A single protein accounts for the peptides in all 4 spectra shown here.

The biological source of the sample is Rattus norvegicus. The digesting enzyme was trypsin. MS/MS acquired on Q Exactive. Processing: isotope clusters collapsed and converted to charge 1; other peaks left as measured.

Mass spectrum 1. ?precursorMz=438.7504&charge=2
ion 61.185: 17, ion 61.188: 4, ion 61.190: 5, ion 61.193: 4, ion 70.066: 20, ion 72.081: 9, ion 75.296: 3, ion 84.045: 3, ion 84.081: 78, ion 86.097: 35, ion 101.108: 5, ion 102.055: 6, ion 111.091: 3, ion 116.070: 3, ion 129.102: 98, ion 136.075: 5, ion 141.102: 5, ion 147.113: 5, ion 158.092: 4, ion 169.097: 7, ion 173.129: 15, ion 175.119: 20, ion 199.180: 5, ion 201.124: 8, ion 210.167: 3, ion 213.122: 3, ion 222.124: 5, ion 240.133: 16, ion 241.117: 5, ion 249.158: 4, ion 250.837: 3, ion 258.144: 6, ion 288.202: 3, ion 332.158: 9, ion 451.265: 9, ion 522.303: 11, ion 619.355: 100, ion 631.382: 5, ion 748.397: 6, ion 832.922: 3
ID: KEPAYIR
Confidence in the match: 99%
Could also be: -
Interpreted peaks: 619.36 y5, 84.08 immonium K-NH3, 86.10 immonium L/I, 175.12 y1, 70.07 immonium P, 240.13 b2-H2O, 522.30 y4, 451.27 y3, 332.16 int PAY, 169.10 int PA, 748.40 y6, 258.14 b2, 102.06 immonium E, 141.10 int PA-CO, 241.12 b2-NH3, 136.08 immonium Y, 101.11 a1, 158.09 y1-NH3, 288.20 y2, 84.05 immonium E-H2O

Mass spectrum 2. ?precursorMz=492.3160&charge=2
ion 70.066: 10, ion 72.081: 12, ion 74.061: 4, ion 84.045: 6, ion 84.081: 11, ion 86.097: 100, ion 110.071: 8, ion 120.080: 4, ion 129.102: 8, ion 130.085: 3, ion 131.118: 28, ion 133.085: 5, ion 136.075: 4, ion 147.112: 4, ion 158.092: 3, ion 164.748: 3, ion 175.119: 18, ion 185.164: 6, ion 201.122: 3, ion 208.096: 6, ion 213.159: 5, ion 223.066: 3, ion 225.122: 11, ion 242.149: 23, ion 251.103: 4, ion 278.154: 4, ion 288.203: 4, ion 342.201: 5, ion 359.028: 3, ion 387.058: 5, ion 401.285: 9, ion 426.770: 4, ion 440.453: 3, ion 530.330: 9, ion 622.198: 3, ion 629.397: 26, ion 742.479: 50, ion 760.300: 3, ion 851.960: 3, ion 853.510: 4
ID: LQLVEILR
Confidence in the match: 99%
Could also be: -
Interpreted peaks: 86.10 immonium L/I, 742.48 y6, 629.40 y5, 242.15 b2, 175.12 y1, 72.08 immonium V, 225.12 b2-NH3, 530.33 y4, 401.29 y3, 185.16 int LV-CO, 84.05 immonium E-H2O, 213.16 int LV, 342.20 int LVE, 853.51 y7-NH3, 288.20 y2, 426.77 y7-H2O 2+, 158.09 y1-NH3

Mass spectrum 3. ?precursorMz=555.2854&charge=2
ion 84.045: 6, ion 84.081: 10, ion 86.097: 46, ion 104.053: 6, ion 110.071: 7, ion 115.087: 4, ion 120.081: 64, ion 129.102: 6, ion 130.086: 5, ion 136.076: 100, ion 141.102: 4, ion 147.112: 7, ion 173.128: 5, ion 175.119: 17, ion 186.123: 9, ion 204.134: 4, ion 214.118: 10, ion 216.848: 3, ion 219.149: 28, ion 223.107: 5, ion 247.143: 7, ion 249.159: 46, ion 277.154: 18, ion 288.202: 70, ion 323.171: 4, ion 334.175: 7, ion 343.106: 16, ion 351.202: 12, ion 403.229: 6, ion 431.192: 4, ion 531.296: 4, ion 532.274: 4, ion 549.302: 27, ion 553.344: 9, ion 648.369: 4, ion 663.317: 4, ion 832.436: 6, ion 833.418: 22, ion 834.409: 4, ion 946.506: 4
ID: YLGLMEN[Deamidated]LR
Confidence in the match: 99%
Could also be: -
Interpreted peaks: 136.08 immonium Y, 288.20 y2, 249.16 a2, 86.10 immonium L/I, 833.42 y7, 277.15 b2, 175.12 y1, 334.18 b3, 403.23 y3, 84.05 immonium E-H2O, 104.05 immonium M, 431.19 int GLME, 946.51 y8, 663.32 y5, 532.27 y4

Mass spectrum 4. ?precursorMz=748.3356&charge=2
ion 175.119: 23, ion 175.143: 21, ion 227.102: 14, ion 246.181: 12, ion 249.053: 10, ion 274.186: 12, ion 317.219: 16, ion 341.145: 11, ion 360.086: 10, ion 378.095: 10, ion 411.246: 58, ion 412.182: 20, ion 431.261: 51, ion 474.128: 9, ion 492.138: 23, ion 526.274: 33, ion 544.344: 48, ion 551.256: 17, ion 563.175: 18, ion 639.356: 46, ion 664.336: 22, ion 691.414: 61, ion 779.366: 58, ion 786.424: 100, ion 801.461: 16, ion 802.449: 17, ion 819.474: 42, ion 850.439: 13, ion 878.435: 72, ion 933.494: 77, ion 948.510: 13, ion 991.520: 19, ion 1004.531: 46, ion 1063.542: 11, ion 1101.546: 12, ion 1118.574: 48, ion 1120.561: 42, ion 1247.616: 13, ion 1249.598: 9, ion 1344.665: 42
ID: C[Trioxidation]PENAFFLDHVR
Confidence in the match: 90%
Could also be: -
Interpreted peaks: 786.42 y6, 933.49 y7, 411.25 y3, 1118.57 y9, 1004.53 y8, 639.36 y5, 1344.67 y11, 526.27 y4, 175.12 y1, 492.14 b4, 412.18 int PENA, 563.18 b5, 227.10 int PE, 1247.62 y10, 274.19 y2, 1101.55 y9-NH3, 341.15 int PEN, 378.10 b3, 249.05 b2, 360.09 b3-H2O, 474.13 b4-H2O

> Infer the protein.
Unconventional myosin-Ic (Myo1c, Q63355).

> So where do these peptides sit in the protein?
LQLVEILR (590-597), KEPAYIR (599-605), YLGLMENLR (629-637), CPENAFFLDHVR (783-794).

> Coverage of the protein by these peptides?
36 of 1044 amino acid residues (3%).